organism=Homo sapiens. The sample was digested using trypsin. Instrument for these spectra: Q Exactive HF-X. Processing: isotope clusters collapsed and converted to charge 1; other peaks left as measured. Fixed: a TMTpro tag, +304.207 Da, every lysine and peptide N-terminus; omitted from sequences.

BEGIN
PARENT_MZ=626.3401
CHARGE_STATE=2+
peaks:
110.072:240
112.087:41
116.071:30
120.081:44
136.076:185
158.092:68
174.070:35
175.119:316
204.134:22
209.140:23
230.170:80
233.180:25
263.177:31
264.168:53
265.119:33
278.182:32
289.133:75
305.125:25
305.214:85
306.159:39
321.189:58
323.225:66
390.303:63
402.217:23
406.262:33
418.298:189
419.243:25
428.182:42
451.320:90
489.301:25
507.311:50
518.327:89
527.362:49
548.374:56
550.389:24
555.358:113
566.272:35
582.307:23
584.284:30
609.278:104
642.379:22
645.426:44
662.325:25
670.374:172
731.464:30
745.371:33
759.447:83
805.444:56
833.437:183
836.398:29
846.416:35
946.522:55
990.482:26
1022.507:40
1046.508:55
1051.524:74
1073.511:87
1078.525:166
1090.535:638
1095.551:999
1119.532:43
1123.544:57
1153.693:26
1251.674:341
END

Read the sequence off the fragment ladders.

Neutral mass 1250.666 Da (precursor m/z 626.3401, 2+).

y ions read from the C-terminal end; the starting point is water plus a proton (19.018):
y1 175.119: +156.101 = R
y2 306.159: +131.040 = M
y3 419.243: +113.084 = L/I
y4 582.307: +163.064 = Y
y5 745.371: +163.064 = Y
y6 846.416: +101.045 = T
Final y -> MH+: 405.26 = T with the terminal +304.21

We read the b series from the N-terminus, starting from a proton (1.007):
b1 406.262: +405.255 = T with the terminal +304.21
b2 507.311: +101.049 = T
b3 670.374: +163.063 = Y
b4 833.437: +163.063 = Y
b5 946.522: +113.085 = L/I
Interval from the last b ion to the full peptide (MH+ less H2O): 287.14 = possibly M + R, or T + W (order not shown)

With a calculated mass of 1250.665 Da, TTYYIMR is the matched peptide. The steps do not tell L from I, so the letters chosen there are not shown by the ladders.

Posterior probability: 0.99
Peaks accounted for: 175.12 -> y1+ +R, 306.16 -> y2+ +M, 419.24 -> y3+ +I, 582.31 -> y4+ +Y, 745.37 -> y5+ +Y, 846.42 -> y6+ +T, 406.26 -> b1+ +T, 507.31 -> b2+ +T, 670.37 -> b3+ +Y, 833.44 -> b4+ +Y, 946.52 -> b5+ +I, 158.09 -> y1-NH3+, 289.13 -> y2-NH3+, 402.22 -> y3-NH3+, 489.30 -> b2-H2O+, 642.38 -> a3+, 805.44 -> a4+, 1251.67 -> p+, 428.18 -> int TYY, 112.09 -> imm(R-NH3), 136.08 -> imm(Y), 305.21 -> cleaved tag